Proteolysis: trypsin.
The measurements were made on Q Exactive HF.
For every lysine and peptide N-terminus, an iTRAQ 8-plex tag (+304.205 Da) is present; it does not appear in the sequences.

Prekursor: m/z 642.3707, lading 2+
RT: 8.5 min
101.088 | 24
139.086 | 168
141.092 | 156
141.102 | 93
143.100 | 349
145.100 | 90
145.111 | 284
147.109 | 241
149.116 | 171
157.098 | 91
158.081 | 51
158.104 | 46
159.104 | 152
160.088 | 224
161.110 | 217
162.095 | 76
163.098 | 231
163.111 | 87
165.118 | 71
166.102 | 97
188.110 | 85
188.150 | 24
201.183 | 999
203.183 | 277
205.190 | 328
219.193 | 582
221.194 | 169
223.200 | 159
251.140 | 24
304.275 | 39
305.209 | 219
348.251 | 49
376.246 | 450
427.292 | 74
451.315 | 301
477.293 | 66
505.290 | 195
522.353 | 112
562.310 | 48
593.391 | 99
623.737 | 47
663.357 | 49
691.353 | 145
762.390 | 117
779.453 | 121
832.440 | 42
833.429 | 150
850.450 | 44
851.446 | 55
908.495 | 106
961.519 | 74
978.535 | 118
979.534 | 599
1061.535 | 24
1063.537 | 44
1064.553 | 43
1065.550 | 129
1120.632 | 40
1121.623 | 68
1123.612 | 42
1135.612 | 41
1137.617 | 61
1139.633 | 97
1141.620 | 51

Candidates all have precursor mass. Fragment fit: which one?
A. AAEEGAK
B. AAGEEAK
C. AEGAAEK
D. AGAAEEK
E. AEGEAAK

Best fit: E

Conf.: 0.99
Fragment ions: {"451.315": "y1", "522.353": "y2", "593.391": "y3", "779.453": "y5", "908.495": "y6", "376.246": "b1", "505.290": "b2", "562.310": "b3", "691.353": "b4", "762.390": "b5", "833.429": "b6", "348.251": "a1", "477.293": "a2", "663.357": "a4", "305.209": "tag ion"}